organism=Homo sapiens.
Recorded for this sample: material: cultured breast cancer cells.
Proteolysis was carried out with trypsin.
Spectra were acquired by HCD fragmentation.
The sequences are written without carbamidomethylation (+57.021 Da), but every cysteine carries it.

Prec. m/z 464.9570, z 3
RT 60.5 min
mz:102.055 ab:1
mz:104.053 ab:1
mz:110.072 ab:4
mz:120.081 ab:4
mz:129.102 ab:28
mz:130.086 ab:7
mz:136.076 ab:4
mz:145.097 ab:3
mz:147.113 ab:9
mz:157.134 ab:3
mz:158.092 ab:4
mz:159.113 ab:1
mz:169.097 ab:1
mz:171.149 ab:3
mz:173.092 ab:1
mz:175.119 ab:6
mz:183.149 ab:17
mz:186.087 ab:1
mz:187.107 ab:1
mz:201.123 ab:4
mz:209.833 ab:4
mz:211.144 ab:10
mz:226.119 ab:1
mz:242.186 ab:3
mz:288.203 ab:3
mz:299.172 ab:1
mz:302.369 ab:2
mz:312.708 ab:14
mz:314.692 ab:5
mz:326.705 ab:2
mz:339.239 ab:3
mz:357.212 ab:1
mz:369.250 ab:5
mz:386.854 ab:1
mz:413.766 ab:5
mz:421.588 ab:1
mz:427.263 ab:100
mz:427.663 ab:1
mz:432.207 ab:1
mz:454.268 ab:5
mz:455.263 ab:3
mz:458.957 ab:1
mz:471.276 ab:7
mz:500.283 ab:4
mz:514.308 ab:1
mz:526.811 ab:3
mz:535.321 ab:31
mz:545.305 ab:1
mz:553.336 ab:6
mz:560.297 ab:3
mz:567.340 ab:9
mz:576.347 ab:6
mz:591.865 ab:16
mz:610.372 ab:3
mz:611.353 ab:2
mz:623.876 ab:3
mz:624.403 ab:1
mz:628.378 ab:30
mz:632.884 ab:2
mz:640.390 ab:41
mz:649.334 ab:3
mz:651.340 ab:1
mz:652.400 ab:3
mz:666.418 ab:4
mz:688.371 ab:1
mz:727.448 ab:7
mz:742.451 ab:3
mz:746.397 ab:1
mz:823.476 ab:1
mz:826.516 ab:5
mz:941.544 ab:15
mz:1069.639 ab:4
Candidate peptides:
1. IPLKDVVPRVEK: near certain, 99%
PTMs: none
Formula: C64H113N17O17
Calculated monoisotopic mass: 1391.8500 Da
Precursor error: -0.6 ppm
Share of listed intensity explained: 76%
Cleavages seen: 8 of 11
Protein: Tyrosine-protein kinase CSK (CSK, P41240)
Species: Homo sapiens
Precursor neutral mass: 1391.849 Da
Order taken from the database: P8-E11
Assignments: 147.113 [y1 +K], 628.378 [y5], 314.692 [y5++], 727.448 [y6 +V], 826.516 [y7 +V], 413.766 [y7++], 941.544 [y8 +D], 471.276 [y8++], 1069.639 [y9 +K], 535.321 [y9++], 591.865 [y10++ +L], 640.390 [y11++ +P], 427.263 [y11+++], 211.144 [b2 +IP], 666.418 [b6], 623.876 [b11++], 129.102 [y1-H2O], 130.086 [y1-NH3], 357.212 [y3-H2O], 610.372 [y5-H2O], 611.353 [y5-NH3], 526.811 [y9-NH3++], 183.149 [a2], 458.957 [p-H2O+++], 242.186 [int LK], 339.239 [int PLK], 454.268 [int PLKD], 553.336 [int PLKDV], 652.400 [int PLKDVV], 102.055 [imm. E]